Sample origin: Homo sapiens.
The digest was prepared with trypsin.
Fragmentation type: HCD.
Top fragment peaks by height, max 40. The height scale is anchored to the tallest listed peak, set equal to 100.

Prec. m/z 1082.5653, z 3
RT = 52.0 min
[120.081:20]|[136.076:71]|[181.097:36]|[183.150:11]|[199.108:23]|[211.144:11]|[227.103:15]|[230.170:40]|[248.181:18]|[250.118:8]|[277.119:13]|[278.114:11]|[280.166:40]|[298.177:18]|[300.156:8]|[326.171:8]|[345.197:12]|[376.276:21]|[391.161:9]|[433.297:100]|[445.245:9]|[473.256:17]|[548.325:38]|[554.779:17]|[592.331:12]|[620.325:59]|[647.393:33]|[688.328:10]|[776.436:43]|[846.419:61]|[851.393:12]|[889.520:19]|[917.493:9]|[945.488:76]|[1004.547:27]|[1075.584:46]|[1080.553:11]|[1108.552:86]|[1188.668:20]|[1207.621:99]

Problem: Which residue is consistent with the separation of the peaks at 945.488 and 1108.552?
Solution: The residue matching the gap of 163.064 is tyrosine (Y), residue mass 163.063.

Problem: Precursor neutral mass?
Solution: M = (m/z − 1.00728) × 3 = 3244.674 Da.

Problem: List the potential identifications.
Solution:
1. [TMT6plex]-DQFPEVYVPTVFENYIADIEVDGK[TMT6plex]	99%

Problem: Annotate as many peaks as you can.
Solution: {"120.081": "F immonium", "136.076": "Y immonium", "181.097": "int(PT-H2O)", "199.108": "int(PT)", "227.103": "int(PE)", "230.170": "intact tag", "250.118": "int(NY-CO)", "277.119": "int(FE)", "278.114": "int(NY)", "280.166": "int(VPT-H2O)", "298.177": "int(VPT)", "300.156": "int(IAD)", "326.171": "int(PEV)", "345.197": "b1", "376.276": "y1", "391.161": "int(FEN)", "433.297": "y2", "445.245": "int(PTVF)", "473.256": "b2", "548.325": "y3", "592.331": "a3", "620.325": "b3", "647.393": "y4", "688.328": "int(PTVFEN)", "776.436": "y5", "846.419": "b5", "889.520": "y6", "917.493": "a6", "945.488": "b6", "1004.547": "y7", "1075.584": "y8", "1080.553": "a7", "1108.552": "b7", "1188.668": "y9", "1207.621": "b8"}

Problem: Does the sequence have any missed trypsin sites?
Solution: No missed sites.

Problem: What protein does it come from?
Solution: Rho-related GTP-binding protein RhoC (RHOC, P08134), residues 28 to 51.

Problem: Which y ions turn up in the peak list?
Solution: y1, y2, y3, y4, y5, y6, y7, y8 and y9.

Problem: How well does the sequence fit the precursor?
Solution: The error is +4.8 ppm, given a calculated m/z of 1082.5601.